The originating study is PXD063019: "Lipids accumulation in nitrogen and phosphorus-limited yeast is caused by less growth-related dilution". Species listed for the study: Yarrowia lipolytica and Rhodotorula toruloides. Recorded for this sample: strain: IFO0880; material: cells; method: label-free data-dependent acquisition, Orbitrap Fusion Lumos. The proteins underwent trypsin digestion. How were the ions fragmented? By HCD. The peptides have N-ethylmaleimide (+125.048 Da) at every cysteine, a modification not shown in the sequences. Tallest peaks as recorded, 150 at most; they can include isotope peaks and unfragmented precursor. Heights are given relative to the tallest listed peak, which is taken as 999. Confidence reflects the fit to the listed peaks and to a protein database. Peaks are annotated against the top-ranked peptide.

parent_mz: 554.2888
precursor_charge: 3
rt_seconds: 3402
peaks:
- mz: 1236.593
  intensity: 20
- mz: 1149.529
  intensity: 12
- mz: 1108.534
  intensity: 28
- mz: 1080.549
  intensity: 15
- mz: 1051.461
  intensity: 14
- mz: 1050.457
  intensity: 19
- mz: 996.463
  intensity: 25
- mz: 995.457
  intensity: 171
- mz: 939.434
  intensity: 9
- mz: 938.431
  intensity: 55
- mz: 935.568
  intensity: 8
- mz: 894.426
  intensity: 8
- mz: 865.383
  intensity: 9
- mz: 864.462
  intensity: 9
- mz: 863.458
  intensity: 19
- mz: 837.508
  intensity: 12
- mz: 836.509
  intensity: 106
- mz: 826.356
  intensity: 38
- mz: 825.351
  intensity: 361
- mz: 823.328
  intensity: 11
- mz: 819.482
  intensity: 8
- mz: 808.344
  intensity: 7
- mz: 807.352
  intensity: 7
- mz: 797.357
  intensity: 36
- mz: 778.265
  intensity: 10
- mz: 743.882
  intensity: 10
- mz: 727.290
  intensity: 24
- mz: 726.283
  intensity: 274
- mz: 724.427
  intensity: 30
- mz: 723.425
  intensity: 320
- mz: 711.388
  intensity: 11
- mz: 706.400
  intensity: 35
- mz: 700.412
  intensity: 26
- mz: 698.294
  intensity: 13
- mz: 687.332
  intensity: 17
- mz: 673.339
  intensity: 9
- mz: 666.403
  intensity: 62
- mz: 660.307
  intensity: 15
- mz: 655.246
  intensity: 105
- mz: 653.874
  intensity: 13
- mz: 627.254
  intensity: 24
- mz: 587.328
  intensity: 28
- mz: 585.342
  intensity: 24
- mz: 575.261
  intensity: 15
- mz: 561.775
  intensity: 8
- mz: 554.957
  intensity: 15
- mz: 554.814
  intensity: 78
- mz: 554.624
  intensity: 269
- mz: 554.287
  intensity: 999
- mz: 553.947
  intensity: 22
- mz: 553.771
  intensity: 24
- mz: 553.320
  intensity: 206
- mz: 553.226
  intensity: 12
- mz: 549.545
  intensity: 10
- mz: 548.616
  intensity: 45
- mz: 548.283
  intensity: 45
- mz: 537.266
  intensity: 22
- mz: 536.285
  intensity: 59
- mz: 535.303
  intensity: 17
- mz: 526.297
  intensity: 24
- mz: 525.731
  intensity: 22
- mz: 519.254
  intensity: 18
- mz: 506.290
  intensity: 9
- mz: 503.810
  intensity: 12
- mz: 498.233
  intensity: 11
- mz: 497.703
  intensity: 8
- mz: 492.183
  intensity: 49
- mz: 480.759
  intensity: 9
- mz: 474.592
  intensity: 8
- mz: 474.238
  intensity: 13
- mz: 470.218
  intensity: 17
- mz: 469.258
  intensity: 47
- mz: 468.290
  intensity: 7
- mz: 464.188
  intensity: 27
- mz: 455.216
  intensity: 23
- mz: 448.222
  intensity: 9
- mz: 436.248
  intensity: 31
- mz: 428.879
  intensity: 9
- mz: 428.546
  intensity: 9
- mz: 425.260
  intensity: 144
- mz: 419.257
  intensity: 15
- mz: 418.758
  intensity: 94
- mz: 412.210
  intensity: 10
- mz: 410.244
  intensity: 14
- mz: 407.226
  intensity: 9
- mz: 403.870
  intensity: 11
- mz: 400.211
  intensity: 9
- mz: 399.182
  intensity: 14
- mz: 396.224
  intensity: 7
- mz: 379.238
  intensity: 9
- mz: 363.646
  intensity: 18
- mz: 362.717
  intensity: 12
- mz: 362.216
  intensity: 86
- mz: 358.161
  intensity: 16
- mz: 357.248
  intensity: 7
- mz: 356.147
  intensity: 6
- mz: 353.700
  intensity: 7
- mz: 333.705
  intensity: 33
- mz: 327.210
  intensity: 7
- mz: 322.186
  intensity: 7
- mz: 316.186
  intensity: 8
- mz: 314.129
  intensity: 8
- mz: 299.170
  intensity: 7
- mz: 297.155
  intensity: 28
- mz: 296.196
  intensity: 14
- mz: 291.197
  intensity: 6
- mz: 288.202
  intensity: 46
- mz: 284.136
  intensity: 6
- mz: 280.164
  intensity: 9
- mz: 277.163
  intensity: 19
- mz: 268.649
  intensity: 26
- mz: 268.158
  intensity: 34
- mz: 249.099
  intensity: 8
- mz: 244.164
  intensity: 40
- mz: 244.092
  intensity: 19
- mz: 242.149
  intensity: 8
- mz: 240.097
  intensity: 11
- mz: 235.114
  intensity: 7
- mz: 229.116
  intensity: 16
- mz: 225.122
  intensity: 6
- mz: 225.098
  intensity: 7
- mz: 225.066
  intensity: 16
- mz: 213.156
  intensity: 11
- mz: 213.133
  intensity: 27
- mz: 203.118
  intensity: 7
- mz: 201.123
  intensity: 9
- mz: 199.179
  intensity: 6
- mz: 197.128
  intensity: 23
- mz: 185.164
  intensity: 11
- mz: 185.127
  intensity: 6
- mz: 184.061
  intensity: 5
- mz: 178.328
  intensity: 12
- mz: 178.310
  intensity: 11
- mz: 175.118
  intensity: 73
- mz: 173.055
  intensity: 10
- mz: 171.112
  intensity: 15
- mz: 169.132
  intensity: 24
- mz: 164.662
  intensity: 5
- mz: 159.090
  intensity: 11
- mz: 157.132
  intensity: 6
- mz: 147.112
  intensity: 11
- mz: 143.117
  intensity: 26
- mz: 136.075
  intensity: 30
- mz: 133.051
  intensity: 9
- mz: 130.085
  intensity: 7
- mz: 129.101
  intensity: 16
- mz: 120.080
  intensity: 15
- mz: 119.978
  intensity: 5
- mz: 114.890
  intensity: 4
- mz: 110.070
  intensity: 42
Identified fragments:
175.12: y1+
288.20: y2+
425.26: y3+
213.13: y3++
277.16: y4++
666.40: y5+
333.71: y5++
723.43: y6+
362.22: y6++
836.51: y7+
418.76: y7++
935.57: y8+
468.29: y8++
503.81: y9++
585.34: y10++
653.87: y11++
436.25: y11+++
711.39: y12++
474.59: y12+++
240.10: b2+
492.18: b4+
655.25: b5+
726.28: b6+
363.65: b6++
825.35: b7+
938.43: b8+
995.46: b9+
498.23: b9++
1108.53: b10+
1236.59: b11+
687.33: b12++
268.65: y4-NH3++
706.40: y6-NH3+
353.70: y6-NH3++
819.48: y7-NH3+
410.24: y7-NH3++
464.19: a4+
627.25: a5+
797.36: a7+
1080.55: a10+
548.28: prec-H2O+++
554.29: prec+++
143.12: int. AV-CO
171.11: int. AV
242.15: int. LQ
244.09: int. QD
299.17: int. GLQ
110.07: imm. H
136.08: imm. Y
362.72: y6++ isotope
419.26: y7++ isotope
548.62: prec-H2O+++ isotope
554.62: prec+++ isotope
554.96: prec+++ 2nd isotope
724.43: y6+ isotope
727.29: b6+ isotope
826.36: b7+ isotope
837.51: y7+ isotope
939.43: b8+ isotope
996.46: b9+ isotope
Putative peptide: (-18.01)-EQDHYAVLGLQHLR
How sure: 75%
Alternative assignments: something unlisted (confidence 25%)